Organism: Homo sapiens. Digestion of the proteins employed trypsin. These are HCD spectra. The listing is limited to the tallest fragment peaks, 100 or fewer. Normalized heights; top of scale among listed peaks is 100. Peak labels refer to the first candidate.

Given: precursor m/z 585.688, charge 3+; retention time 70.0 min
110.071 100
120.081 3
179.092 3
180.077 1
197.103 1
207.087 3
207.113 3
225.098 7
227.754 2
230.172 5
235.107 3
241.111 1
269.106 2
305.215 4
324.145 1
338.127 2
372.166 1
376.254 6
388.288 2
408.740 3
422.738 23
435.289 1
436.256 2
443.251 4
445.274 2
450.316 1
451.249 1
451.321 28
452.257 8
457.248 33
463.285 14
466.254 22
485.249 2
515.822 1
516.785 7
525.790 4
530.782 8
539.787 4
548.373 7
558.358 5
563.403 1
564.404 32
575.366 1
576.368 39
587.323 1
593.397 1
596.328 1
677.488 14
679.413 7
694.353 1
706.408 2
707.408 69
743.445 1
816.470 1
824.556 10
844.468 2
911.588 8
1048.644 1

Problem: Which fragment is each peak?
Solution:
y1	451.321
y2	564.404
y3	677.488
y4	824.556
y5	911.588
y6	1048.644
b1	376.254
b2	463.285
b3	576.368
b4	707.408
b5	844.468
b5^2+	422.738
b6^2+	466.254
b7^2+	539.787
b8^2+	596.328
y6-18^2+	515.822
b2-18	445.274
b3-18	558.358
b6-18^2+	457.248
b7-18^2+	530.782
b8-18^2+	587.323
a2	435.289
a3	548.373
a4	679.413
a5	816.470
internal HS-28	197.103
internal HS-18	207.087
internal SF-28	207.113
internal HS	225.098
internal SF	235.107
internal MH-28	241.111
internal MH	269.106
internal HSF	372.166
internal HSFI	485.249
immonium H	110.071
immonium F	120.081
intact tag	305.215

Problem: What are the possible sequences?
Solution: (tmtpro)-ASLMHSFILK(tmtpro) - very high

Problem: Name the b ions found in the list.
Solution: b1, b2, b3, b4, b5, b6, b7 and b8.

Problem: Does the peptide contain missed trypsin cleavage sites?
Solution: No missed cleavages.

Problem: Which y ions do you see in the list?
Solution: y1, y2, y3, y4, y5 and y6.

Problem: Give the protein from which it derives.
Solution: Dynein light chain roadblock-type 1 (DYNLRB1, Q9NP97), residues 43 to 52.